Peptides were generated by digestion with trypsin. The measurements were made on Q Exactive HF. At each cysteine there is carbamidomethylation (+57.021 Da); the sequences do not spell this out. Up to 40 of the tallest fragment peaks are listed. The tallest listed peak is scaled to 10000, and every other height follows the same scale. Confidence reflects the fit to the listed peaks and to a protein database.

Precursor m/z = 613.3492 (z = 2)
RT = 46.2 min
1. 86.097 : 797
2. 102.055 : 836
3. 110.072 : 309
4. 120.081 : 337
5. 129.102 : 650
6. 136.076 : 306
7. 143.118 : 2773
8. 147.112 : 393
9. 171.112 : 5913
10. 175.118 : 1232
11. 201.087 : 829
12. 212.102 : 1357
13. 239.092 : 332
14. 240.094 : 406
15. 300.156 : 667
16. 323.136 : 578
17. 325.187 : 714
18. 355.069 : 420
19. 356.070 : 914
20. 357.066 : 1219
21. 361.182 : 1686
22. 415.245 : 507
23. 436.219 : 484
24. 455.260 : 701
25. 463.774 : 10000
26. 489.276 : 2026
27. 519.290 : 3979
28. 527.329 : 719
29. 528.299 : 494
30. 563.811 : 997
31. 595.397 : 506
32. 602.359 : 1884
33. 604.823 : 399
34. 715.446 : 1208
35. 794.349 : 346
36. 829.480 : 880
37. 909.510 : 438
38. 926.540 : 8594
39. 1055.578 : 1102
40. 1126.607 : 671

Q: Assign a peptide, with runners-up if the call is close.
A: VAEPNLLKGER - 0.99

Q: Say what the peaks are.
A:
86.097 imm. L/I
102.055 imm. E
143.118 a2
171.112 b2
175.118 y1
201.087 AE internal
212.102 PN internal
300.156 b3
325.187 PNL internal
361.182 y3
415.245 y7²⁺
455.260 y8-NH3²⁺
463.774 y8²⁺
489.276 y4
519.290 y9-H2O²⁺
528.299 y9²⁺
563.811 y10²⁺
602.359 y5
715.446 y6
829.480 y7
909.510 y8-NH3
926.540 y8
1055.578 y9
1126.607 y10

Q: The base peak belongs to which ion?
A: That peak, m/z 463.774, is y8²⁺: the last 8 residues (PNLLKGER), charge 2+.

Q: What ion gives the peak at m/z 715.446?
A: The peak at m/z 715.446 belongs to y6, i.e. the last 6 residues (LLKGER), charge 1+.

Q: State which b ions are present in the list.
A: b2 and b3.

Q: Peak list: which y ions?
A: y1, y3, y4, y5, y6, y7, y8, y9 and y10.